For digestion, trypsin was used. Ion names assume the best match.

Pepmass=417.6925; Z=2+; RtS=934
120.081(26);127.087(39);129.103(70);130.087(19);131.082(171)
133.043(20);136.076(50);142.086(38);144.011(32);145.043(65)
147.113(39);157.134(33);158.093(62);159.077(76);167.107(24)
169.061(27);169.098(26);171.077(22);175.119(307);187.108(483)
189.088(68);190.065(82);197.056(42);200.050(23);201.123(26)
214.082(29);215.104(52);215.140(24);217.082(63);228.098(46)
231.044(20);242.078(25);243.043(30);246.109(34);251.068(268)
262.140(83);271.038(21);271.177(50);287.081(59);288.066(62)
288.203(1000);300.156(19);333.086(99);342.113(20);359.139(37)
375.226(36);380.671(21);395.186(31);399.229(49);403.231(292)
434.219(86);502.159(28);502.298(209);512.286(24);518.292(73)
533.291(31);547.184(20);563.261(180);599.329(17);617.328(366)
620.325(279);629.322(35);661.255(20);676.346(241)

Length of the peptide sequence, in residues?
A total of 7 residues.

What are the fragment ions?
129.103 is a2; 133.043 is Imm-C(cam); 158.093 is y1-NH3; 175.119 is y1; 271.177 is y2-NH3; 288.203 is y2; 333.086 is internal GDC(cam); 403.231 is y3; 547.184 is b5; 563.261 is y4; 661.255 is y5-NH3

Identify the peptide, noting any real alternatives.
#1 VGDC(cam)DLR (probable, 95%)